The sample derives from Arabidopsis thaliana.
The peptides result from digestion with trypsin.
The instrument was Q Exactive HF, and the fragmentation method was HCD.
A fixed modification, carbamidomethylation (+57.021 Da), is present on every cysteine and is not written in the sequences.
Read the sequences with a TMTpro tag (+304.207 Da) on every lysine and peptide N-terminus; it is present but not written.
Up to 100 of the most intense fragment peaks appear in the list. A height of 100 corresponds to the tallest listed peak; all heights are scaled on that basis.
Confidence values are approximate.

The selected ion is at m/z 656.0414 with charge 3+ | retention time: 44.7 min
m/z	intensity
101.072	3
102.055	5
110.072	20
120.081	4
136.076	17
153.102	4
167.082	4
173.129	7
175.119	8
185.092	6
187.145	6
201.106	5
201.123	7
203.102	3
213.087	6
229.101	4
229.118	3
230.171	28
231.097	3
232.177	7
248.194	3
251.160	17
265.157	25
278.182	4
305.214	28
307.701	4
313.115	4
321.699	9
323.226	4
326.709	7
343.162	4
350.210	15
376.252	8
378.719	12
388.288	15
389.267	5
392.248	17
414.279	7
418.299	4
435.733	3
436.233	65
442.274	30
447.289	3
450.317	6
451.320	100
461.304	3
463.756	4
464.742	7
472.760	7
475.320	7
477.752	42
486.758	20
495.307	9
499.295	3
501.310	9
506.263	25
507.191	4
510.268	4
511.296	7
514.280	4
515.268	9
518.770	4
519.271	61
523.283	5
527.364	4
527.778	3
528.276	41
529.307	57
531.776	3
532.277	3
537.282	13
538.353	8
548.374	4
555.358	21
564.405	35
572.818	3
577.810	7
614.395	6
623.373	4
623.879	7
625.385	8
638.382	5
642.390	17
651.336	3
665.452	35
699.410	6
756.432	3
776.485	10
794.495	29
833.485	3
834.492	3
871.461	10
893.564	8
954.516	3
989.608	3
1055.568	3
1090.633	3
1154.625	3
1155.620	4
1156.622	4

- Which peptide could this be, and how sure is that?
  SHLGGDTTVETLK
Est. probability: 99%
Also possible: none in contention

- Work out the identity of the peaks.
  {"102.055": "immonium E", "110.072": "immonium H", "173.129": "int. TV-CO", "185.092": "int. TT-H2O", "201.123": "int. TV", "203.102": "int. TT", "213.087": "int. ET-H2O", "229.118": "int. VE", "231.097": "int. ET", "265.157": "b2 2+", "305.214": "whole tag", "321.699": "b3 2+", "343.162": "int. LGGD", "350.210": "b4 2+", "378.719": "b5 2+", "392.248": "b1", "436.233": "b6 2+", "447.289": "y5 2+", "451.320": "y1", "477.752": "b7-H2O 2+", "486.758": "b7 2+", "501.310": "a2", "511.296": "b2-H2O", "528.276": "b8-H2O 2+", "529.307": "b2", "537.282": "b8 2+", "564.405": "y2", "577.810": "b9-H2O 2+", "614.395": "a3", "642.390": "b3", "651.336": "b10 2+", "665.452": "y3", "699.410": "b4", "756.432": "b5", "776.485": "y4-H2O", "794.495": "y4", "871.461": "b6", "893.564": "y5"}

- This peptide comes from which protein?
  Strigolactone esterase D14 (D14, Q9SQR3), residues 231 to 243.

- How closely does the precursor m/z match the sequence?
  The mass error is -0.2 ppm, as the calculated m/z is 656.0415.

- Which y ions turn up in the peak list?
  y1, y2, y3, y4 and y5.

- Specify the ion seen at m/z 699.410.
  The peak at m/z 699.410 is b4: the first 4 residues (SHLG), charge 1+.